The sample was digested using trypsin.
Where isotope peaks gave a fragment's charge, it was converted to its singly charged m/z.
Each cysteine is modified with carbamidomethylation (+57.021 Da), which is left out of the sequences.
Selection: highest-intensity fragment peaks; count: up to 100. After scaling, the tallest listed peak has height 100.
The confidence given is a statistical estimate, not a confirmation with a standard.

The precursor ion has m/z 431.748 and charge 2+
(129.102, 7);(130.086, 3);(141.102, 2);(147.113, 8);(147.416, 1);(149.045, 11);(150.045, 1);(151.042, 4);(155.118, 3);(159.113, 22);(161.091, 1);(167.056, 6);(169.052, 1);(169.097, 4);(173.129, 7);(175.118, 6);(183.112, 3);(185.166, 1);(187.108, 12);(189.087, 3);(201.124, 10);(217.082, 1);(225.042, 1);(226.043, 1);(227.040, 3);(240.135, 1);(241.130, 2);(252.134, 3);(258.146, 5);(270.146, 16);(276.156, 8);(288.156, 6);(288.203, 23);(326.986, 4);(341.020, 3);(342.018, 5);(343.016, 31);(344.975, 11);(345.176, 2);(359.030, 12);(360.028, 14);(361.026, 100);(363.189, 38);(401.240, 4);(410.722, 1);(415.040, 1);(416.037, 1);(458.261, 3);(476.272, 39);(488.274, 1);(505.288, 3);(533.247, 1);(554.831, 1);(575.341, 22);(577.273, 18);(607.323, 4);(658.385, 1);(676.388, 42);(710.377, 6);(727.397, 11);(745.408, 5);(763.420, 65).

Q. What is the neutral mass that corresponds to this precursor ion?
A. Multiplying (m/z − 1.00728) by 2 gives a neutral mass of 861.481 Da.

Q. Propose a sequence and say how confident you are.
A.
1) VSTVLSEK | 99%

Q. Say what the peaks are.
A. 147.113 y1+ | 276.156 y2+ | 363.189 y3+ | 476.272 y4+ | 575.341 y5+ | 676.388 y6+ | 763.420 y7+ | 187.108 b2+ | 288.156 b3+ | 129.102 y1-H2O+ | 130.086 y1-NH3+ | 258.146 y2-H2O+ | 345.176 y3-H2O+ | 458.261 y4-H2O+ | 745.408 y7-H2O+ | 169.097 b2-H2O+ | 270.146 b3-H2O+ | 159.113 a2+ | 161.091 internal-ST-CO | 173.129 internal-TV-CO | 183.112 internal-TV-H2O | 189.087 internal-ST | 201.124 internal-TV | 217.082 internal-SE | 401.240 internal-STVL

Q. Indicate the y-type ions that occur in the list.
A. y1, y2, y3, y4, y5, y6 and y7.

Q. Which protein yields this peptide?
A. Endoribonuclease Dicer (LOC113498214, A0A7E5W011, Trichoplusia ni), residues 1808 to 1815; the same sequence is also encoded elsewhere (other genes: 1).

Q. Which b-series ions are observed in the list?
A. b2 and b3.